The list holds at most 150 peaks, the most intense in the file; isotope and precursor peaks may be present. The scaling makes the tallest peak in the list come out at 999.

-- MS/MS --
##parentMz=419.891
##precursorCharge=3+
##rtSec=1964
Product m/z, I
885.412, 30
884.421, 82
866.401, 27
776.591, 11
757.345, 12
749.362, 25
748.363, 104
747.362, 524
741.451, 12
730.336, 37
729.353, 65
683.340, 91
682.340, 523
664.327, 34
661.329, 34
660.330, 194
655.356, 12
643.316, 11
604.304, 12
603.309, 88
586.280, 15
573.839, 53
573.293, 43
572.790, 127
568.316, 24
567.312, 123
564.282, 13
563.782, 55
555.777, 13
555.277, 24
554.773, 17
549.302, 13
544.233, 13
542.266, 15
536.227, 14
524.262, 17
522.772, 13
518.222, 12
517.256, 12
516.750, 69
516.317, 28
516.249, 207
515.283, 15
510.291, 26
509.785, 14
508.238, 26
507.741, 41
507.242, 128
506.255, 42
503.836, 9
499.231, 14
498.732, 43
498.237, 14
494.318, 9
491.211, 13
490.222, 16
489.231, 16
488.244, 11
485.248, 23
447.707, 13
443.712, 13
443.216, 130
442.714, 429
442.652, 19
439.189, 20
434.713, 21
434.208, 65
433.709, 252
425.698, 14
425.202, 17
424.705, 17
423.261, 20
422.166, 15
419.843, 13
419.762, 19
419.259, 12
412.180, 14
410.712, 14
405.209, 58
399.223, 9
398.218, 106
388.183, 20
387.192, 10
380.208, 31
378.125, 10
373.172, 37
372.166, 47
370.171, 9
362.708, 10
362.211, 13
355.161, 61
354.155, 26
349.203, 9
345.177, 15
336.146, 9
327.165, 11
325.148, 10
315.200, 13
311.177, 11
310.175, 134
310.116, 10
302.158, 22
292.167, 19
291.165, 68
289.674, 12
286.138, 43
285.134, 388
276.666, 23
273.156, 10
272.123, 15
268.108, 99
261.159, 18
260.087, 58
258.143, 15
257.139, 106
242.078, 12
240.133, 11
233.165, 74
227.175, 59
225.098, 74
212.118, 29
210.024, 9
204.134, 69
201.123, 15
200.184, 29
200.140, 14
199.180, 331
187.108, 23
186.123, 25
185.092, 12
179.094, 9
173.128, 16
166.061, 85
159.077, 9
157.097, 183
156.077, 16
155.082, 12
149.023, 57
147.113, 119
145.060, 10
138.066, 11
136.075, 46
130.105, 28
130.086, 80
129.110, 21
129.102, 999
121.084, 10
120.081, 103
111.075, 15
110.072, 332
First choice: IIFHSGPTNSGK
Estimated probability: 0.99
Other possibilities: n/a
Modifications: none | Elemental formula: C56H88N16O17 | Calculated mass: 1256.6513 Da | From protein: ATP-dependent RNA helicase SUPV3L1, mitochondrial (SUPV3L1, Q8IYB8) | Residues: 202-213 | Species: Homo sapiens | Measured neutral mass: 1256.651 Da | Stretches of unproven order: none
What each peak is: 147.113 is y1 | 204.134 is y2 | 291.165 is y3 | 405.209 is y4 | 506.255 is y5 | 603.309 is y6 | 302.158 is y6++ | 660.330 is y7 | 747.362 is y8 | 884.421 is y9 | 442.714 is y9++ | 516.249 is y10++ | 572.790 is y11++ | 227.175 is b2 | 655.356 is b6 | 129.102 is y1-H2O | 130.086 is y1-NH3 | 186.123 is y2-H2O | 187.108 is y2-NH3 | 273.156 is y3-H2O | 388.183 is y4-NH3 | 488.244 is y5-H2O | 489.231 is y5-NH3 | 586.280 is y6-NH3 | 729.353 is y8-H2O | 730.336 is y8-NH3 | 433.709 is y9-H2O++ | 507.242 is y10-H2O++ | 563.782 is y11-H2O++ | 199.180 is a2 | 145.060 is int(SG) | 155.082 is int(GP) | 225.098 is int(HS) | 233.165 is int(IF-CO) | 257.139 is int(FH-CO) | 261.159 is int(IF) | 285.134 is int(FH) | 354.155 is int(FHS-H2O) | 370.171 is int(GPTN) | 372.166 is int(FHS) | 398.218 is int(IFH) | 485.248 is int(IFHS) | 110.072 is H immonium | 120.081 is F immonium | 111.075 is H immonium M+1 | 121.084 is F immonium M+1 | 130.105 is y1-H2O M+1 | 200.184 is a2 M+1 | 258.143 is int(FH-CO) M+1 | 286.138 is int(FH) M+1 | 292.167 is y3 M+1 | 399.223 is int(IFH) M+1 | 434.208 is y9-H2O++ M+1 | 434.713 is y9-H2O++ M+2 | 443.216 is y9++ M+1 | 507.741 is y10-H2O++ M+1 | 516.750 is y10++ M+1 | 517.256 is y10++ M+2 | 564.282 is y11-H2O++ M+1 | 573.293 is y11++ M+1 | 661.329 is y7 M+1 | 748.363 is y8 M+1 | 749.362 is y8 M+2

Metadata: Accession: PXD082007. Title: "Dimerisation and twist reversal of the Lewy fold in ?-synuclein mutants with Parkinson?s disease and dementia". The sample derives from Homo sapiens. Experimental condition: material: brain; extract: sarkosyl-insoluble fraction; method: label-free LC-MS/MS, Q Exactive Plus. The enzyme used for digestion was trypsin. Fragmentation method: HCD.